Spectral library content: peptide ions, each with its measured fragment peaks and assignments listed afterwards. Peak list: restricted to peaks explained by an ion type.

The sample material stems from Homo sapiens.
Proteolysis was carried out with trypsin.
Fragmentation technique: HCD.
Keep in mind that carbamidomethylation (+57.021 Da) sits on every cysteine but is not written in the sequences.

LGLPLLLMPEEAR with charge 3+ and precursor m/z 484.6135
mass: 104.053, abundance: 293, ion: imm(M);
mass: 158.092, abundance: 21, ion: y1-NH3;
mass: 171.112, abundance: 22, ion: b2;
mass: 175.118, abundance: 86, ion: y1;
mass: 183.148, abundance: 82, ion: internal LP-CO;
mass: 199.107, abundance: 50, ion: internal PE-CO;
mass: 199.180, abundance: 16, ion: internal LL-CO;
mass: 211.143, abundance: 172, ion: internal LP;
mass: 227.102, abundance: 58, ion: internal PE;
mass: 227.174, abundance: 27, ion: internal LL;
mass: 229.129, abundance: 13, ion: y2-NH3;
mass: 246.155, abundance: 181, ion: y2;
mass: 268.164, abundance: 32, ion: internal GLP;
mass: 284.196, abundance: 42, ion: b3;
mass: 292.145, abundance: 13, ion: y5-H2O++;
mass: 301.150, abundance: 414, ion: y5++;
mass: 324.227, abundance: 165, ion: internal LPL;
mass: 353.255, abundance: 39, ion: a4;
mass: 356.144, abundance: 34, ion: internal PEE;
mass: 366.669, abundance: 37, ion: y6++;
mass: 375.197, abundance: 112, ion: y3;
mass: 381.248, abundance: 69, ion: b4;
mass: 427.183, abundance: 17, ion: internal PEEA;
mass: 437.310, abundance: 80, ion: internal LPLL;
mass: 466.338, abundance: 96, ion: a5;
mass: 494.332, abundance: 219, ion: b5;
mass: 504.240, abundance: 132, ion: y4;
mass: 579.420, abundance: 114, ion: a6;
mass: 583.281, abundance: 15, ion: y5-H2O;
mass: 584.265, abundance: 47, ion: y5-NH3;
mass: 601.292, abundance: 999, ion: y5;
mass: 607.415, abundance: 299, ion: b6;
mass: 692.506, abundance: 57, ion: a7;
mass: 720.500, abundance: 63, ion: b7;
mass: 732.332, abundance: 173, ion: y6;
mass: 845.417, abundance: 83, ion: y7;
mass: 958.495, abundance: 34, ion: y8
Conf.: 99%

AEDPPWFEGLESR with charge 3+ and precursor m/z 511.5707
mass: 102.055, abundance: 414, ion: imm(E);
mass: 120.081, abundance: 999, ion: imm(F);
mass: 158.092, abundance: 66, ion: y1-NH3;
mass: 159.076, abundance: 103, ion: internal EG-CO;
mass: 159.091, abundance: 340, ion: imm(W);
mass: 173.092, abundance: 270, ion: a2;
mass: 175.119, abundance: 304, ion: y1;
mass: 185.092, abundance: 111, ion: internal DP-CO;
mass: 187.070, abundance: 89, ion: internal EG;
mass: 201.086, abundance: 179, ion: b2;
mass: 213.086, abundance: 79, ion: internal DP;
mass: 245.075, abundance: 60, ion: internal ED;
mass: 249.122, abundance: 80, ion: internal FE-CO;
mass: 256.143, abundance: 65, ion: internal PW-CO;
mass: 262.150, abundance: 269, ion: y2;
mass: 277.117, abundance: 69, ion: internal FE;
mass: 284.139, abundance: 98, ion: internal PW;
mass: 310.138, abundance: 64, ion: internal DPP;
mass: 381.191, abundance: 72, ion: internal PPW;
mass: 391.194, abundance: 177, ion: y3;
mass: 504.272, abundance: 78, ion: y4;
mass: 561.298, abundance: 635, ion: y5;
mass: 609.303, abundance: 104, ion: y10++;
mass: 672.334, abundance: 97, ion: y6-H2O;
mass: 690.339, abundance: 409, ion: y6;
mass: 696.295, abundance: 155, ion: b6;
mass: 837.411, abundance: 383, ion: y7;
mass: 843.360, abundance: 91, ion: b7
Conf.: 99%